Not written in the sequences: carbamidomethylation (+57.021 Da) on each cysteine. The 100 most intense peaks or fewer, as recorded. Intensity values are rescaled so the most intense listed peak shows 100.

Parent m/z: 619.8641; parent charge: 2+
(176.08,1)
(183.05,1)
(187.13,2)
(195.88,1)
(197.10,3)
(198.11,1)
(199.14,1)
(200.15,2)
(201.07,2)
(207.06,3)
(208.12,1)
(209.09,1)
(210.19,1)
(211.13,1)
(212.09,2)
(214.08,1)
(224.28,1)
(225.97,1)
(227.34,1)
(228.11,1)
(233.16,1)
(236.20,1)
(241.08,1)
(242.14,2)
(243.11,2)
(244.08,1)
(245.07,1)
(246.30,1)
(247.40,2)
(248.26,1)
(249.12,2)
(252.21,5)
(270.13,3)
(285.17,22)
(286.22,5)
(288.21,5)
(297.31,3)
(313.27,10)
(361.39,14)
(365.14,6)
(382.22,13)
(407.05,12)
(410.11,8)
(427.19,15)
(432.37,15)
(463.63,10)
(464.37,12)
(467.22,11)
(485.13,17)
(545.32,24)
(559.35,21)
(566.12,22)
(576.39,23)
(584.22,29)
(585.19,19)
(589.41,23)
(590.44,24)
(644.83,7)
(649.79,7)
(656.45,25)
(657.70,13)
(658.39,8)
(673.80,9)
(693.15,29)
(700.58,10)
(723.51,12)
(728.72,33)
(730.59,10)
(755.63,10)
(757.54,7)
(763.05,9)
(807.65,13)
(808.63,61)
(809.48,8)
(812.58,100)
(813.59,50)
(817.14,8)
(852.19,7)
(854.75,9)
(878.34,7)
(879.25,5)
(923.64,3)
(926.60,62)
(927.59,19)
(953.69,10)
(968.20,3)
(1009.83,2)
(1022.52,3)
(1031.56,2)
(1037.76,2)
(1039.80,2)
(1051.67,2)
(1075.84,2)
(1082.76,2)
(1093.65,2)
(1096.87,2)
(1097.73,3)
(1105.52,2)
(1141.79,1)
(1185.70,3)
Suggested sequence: AAGINPVALASVR - near certain
Elemental formula: C54H95N17O16; Mass error: -0.5 ppm; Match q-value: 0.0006; Measured neutral mass: 1237.714 Da
Assignments:
361.39 y3
432.37 y4
545.32 y5
812.58 y8
407.05 y8(2+)
926.60 y9
313.27 b4
427.19 b5
807.65 b9
878.34 b10
410.11 b5-17
285.17 a4
813.59 y8 isotope
927.59 y9 isotope

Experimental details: Species sampled: Arabidopsis thaliana. Digest: trypsin. Run on LTQ Orbitrap Velos. Expect fragment mass errors of up to 0.5 m/z.